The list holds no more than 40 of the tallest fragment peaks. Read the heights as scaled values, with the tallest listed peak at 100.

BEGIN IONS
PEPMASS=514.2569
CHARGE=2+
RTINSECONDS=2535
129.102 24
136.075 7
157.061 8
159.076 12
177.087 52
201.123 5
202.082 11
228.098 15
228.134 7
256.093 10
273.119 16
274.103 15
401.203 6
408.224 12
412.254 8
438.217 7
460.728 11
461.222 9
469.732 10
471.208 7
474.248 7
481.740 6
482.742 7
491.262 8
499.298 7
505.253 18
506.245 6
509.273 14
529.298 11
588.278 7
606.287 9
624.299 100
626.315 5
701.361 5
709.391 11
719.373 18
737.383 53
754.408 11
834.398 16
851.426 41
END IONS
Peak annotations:
624.299 → b6
737.383 → b7
177.087 → y2
851.426 → b8
505.253 → parent-H2O++
719.373 → b7-H2O
273.119 → y3-H2O
834.398 → b8-NH3
274.103 → y3-NH3
509.273 → b5
159.076 → y2-H2O
408.224 → b4
460.728 → b9-H2O++
709.391 → a7
202.082 → internal NS
469.732 → b9++
606.287 → b6-H2O
461.222 → b9-NH3++
491.262 → b5-H2O
228.134 → internal LN
401.203 → internal ATDL
Peptide call: [Gln->pyro-Glu]-QPKATDLNSA
Posterior probability: 99%
Modified residues: cyclisation to pyroglutamate on the N-terminus
Chemical formula: C43H70N12O17
Intensity explained: 73%
Backbone bonds with an ion: 6 of 9
Species: Homo sapiens
Order not fixed by the main ion series: Q1-A4

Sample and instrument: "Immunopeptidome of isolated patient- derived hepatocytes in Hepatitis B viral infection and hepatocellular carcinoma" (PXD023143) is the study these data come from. The material is from Homo sapiens. The sample: extract: HLA-I bound peptides (immunoprecipitation). No protease was used to prepare these peptides. Measured on Orbitrap Fusion Lumos (HCD).